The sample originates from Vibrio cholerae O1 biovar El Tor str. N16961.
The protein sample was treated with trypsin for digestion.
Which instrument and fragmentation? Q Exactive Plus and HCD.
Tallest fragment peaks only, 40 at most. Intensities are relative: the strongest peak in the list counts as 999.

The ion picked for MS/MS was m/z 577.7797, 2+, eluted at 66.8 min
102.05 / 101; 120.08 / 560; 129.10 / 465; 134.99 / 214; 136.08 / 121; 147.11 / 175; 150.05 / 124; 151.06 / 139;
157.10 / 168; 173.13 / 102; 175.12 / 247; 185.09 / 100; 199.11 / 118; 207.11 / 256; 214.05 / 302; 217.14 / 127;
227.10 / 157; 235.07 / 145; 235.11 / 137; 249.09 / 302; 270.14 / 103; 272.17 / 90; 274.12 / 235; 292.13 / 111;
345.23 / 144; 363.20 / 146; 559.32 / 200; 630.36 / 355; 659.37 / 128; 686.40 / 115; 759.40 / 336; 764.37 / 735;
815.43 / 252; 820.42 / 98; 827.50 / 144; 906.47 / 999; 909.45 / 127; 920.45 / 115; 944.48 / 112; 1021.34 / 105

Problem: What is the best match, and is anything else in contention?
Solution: TM[Oxidation]FEAGEVVR
Match confidence: 0.99

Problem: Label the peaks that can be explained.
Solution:
906.47,y8
120.08,imm F
630.36,y6
759.40,y7
249.09,b2
175.12,y1
559.32,y5
102.05,imm E
185.09,b2-CH4SO

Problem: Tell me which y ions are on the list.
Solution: y1, y5, y6, y7 and y8.

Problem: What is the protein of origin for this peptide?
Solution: Transcription termination/antitermination protein NusG (nusG, Q9KV35), residues 126 to 135.

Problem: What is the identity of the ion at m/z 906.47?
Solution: What appears at m/z 906.47 is y8, namely the last 8 residues (FEAGEVVR), charge 1+.

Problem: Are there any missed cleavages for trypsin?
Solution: No site was missed.